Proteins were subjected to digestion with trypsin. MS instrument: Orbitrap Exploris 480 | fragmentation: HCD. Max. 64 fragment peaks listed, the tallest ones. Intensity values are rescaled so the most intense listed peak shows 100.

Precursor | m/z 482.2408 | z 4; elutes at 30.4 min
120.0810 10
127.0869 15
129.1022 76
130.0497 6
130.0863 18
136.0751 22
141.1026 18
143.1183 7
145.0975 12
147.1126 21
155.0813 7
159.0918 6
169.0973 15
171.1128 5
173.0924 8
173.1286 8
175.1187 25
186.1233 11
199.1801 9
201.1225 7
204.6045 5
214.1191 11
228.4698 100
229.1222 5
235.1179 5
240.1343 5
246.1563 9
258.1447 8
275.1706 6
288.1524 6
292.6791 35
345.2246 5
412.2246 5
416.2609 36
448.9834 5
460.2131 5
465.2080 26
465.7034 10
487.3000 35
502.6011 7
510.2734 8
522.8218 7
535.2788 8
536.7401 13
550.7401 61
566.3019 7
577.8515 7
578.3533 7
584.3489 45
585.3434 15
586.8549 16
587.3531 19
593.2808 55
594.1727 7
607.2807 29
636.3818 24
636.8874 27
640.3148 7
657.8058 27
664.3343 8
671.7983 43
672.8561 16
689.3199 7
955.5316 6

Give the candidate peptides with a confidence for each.
1) GARDREEDGGGLEPAAVAR - secure, 99%

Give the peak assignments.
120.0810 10 ?
127.0869 15 ?
129.1022 76 ?
130.0497 6 ?
130.0863 18 ?
136.0751 22 ?
141.1026 18 ?
143.1183 7 ?
145.0975 12 ?
147.1126 21 ?
155.0813 7 ?
159.0918 6 ?
169.0973 15 ?
171.1128 5 ?
173.0924 8 ?
173.1286 8 ?
175.1187 25 y1
186.1233 11 ?
199.1801 9 ?
201.1225 7 ?
204.6045 5 ?
214.1191 11 ?
228.4698 100 ?
229.1222 5 ?
235.1179 5 ?
240.1343 5 int(PAA)
246.1563 9 y2
258.1447 8 ?
275.1706 6 ?
288.1524 6 ?
292.6791 35 y6 2+
345.2246 5 y3
412.2246 5 ?
416.2609 36 y4
448.9834 5 ?
460.2131 5 ?
465.2080 26 b8 2+
465.7034 10 ?
487.3000 35 y5
502.6011 7 ?
510.2734 8 ?
522.8218 7 ?
535.2788 8 ?
536.7401 13 ?
550.7401 61 b11 2+
566.3019 7 ?
577.8515 7 ?
578.3533 7 ?
584.3489 45 y6
585.3434 15 ?
586.8549 16 ?
587.3531 19 ?
593.2808 55 ?
594.1727 7 ?
607.2807 29 b12 2+
636.3818 24 ?
636.8874 27 ?
640.3148 7 ?
657.8058 27 ?
664.3343 8 ?
671.7983 43 b13 2+
672.8561 16 ?
689.3199 7 ?
955.5316 6 ?

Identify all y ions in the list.
y1, y2, y3, y4, y5 and y6.

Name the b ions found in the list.
b8, b11, b12 and b13.

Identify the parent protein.
Ribosomal RNA processing protein 36 homolog (RRP36, Q96EU6), residues 21 to 39.

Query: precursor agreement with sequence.
That is an error of -0.5 ppm, since the calculated m/z is 482.2411.